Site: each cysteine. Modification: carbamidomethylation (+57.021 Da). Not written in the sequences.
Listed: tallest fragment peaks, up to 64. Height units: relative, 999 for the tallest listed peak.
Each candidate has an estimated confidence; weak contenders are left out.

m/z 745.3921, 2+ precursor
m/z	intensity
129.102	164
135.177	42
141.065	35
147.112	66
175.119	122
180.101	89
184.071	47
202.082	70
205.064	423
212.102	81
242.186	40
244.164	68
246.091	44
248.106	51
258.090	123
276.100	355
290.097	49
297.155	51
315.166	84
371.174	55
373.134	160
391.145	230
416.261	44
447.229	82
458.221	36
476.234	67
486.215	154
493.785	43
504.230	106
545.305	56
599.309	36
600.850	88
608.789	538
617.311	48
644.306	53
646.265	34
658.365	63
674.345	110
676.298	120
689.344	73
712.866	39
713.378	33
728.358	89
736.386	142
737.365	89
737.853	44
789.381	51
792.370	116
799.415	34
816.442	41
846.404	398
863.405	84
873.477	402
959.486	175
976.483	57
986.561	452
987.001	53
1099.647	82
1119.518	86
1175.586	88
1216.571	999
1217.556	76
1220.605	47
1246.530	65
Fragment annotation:
* 175.119 = y1
* 290.097 = b3
* 373.134 = b4-H2O
* 391.145 = b4
* 416.261 = y3
* 458.221 = internal KAEE
* 476.234 = a5
* 486.215 = b5-H2O
* 493.785 = y8(2+)
* 504.230 = b5
* 545.305 = y4
* 600.850 = y10(2+)
* 617.311 = b6
* 658.365 = y11(2+)
* 674.345 = y5
* 728.358 = y6-NH3
* 736.386 = precursor-H2O(2+)
* 799.415 = b8-NH3
* 816.442 = b8
* 873.477 = y7
* 986.561 = y8
* 1099.647 = y9
Potential peptides:
1) SSDTILKAEELQR, probability 99%
Modifications: none
Chemical formula: C62H108N18O24
Share of listed intensity explained: 33%
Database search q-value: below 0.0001
Neutral mass: 1488.770 Da
Residues the ladder does not order: K7-A8, L11-Q12
Probably co-isolated: M[Oxidation]GAPCIGINDSGGAR [z=2] - b2 205.064, b3 276.100, y5 447.229, b6 646.265, y7 676.298, y8 789.381, y9 846.404, y10 959.486, y11 1119.518, y12 1216.571

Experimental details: Protease for the digest: trypsin. Instrument used: Orbitrap Exploris 480. Fragmentation used: HCD.